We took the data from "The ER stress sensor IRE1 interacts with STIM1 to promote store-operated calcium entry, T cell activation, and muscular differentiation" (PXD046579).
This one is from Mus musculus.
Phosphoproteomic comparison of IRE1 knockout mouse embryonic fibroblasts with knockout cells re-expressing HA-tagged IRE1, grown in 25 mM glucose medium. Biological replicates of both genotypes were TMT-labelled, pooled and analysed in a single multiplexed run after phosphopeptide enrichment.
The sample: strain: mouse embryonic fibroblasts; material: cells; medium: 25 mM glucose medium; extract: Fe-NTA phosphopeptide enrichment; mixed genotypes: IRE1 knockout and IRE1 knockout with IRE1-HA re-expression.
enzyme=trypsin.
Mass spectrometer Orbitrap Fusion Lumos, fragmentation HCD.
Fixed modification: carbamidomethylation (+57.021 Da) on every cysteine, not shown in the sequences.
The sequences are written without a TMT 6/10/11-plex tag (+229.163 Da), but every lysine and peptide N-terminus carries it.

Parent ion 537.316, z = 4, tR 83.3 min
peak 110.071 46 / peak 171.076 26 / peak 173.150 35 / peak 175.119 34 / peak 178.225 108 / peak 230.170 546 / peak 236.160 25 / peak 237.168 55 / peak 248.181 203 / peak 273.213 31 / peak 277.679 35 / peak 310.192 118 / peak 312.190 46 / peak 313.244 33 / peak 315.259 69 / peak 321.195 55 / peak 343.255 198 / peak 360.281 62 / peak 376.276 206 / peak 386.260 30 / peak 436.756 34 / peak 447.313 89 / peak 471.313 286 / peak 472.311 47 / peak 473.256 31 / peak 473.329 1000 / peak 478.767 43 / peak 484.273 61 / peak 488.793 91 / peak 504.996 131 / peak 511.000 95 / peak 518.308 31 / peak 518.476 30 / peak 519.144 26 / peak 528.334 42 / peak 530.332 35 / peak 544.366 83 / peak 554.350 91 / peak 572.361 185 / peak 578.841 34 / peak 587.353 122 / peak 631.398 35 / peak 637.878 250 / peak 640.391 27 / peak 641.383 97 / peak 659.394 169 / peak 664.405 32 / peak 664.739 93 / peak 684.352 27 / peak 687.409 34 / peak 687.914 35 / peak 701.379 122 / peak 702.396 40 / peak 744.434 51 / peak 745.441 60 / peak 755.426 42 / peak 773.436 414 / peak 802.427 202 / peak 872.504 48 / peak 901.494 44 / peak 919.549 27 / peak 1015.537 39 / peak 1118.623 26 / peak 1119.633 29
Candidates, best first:
1. IQTSNVTNKNDPK, very high
Chemical formula: C84[13C]12H163N22[15N]3O29 | Matched intensity: 67% | Protein match: RNA-binding protein Raly (Raly, Q64012) | Residues: 5-17 | Taxon: Mus musculus | Neutral mass: 2145.235 Da | Order not shown by the fragments: N10-D11
Explained peaks:
cleaved tag	230.170
y_2(2+)	237.168
a_1	315.259
b_1	343.255
y_1	376.276
b_2	471.313
internal NK	472.311
y_2	473.329
y_5(2+)	530.332
a_3	544.366
b_3-H2O	554.350
b_3	572.361
y_6-NH3(2+)	578.841
y_6(2+)	587.353
a_4	631.398
y_7(2+)	637.878
b_4-H2O	641.383
b_4	659.394
y_8(2+)	687.409
y_8(2+) isotope	687.914
internal NKND	701.379
y_4	702.396
y_9(2+)	744.434
a_5	745.441
b_5-H2O	755.426
b_5	773.436
b_6	872.504